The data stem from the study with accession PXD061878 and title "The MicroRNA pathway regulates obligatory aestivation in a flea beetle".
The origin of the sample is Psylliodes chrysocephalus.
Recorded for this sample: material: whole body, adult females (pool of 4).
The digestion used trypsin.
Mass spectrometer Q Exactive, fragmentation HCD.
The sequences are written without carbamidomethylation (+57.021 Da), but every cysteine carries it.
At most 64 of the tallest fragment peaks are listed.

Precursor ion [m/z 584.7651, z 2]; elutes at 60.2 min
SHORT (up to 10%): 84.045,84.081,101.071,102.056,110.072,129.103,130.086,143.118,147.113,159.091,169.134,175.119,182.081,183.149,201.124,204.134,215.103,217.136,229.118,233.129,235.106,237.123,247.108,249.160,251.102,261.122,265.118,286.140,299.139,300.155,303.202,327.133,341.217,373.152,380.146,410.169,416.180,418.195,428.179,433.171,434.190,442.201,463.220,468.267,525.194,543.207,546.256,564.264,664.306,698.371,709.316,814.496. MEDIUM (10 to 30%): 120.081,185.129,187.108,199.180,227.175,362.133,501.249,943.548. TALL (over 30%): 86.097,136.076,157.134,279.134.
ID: ALDYTYYPY (near certain)
Modifications: none
Chemical formula: C58H73N9O17
Calculated monoisotopic mass: 1167.5124 Da
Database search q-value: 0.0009
Stretches of unproven order: A1-L2
Identified fragments:
- y2, 279.13
- immonium L/I, 86.10
- immonium Y, 136.08
- a2, 157.13
- b2, 185.13
- int. DYT-H2O, 362.13
- b3, 300.16
- int. DYT, 380.15
- int. YT, 265.12
- y3, 442.20
- int. YTY-H2O, 410.17
- b5-H2O, 546.26
- b4, 463.22
- int. YT-CO, 237.12
- int. YT-H2O, 247.11
- y1, 182.08
- int. LD-CO, 201.12
- int. YTY, 428.18
- int. LD, 229.12
- y2-H2O, 261.12
- b6-H2O, 709.32
- b5, 564.26
- int. YY, 327.13
- int. DYTY, 543.21
- int. YY-CO, 299.14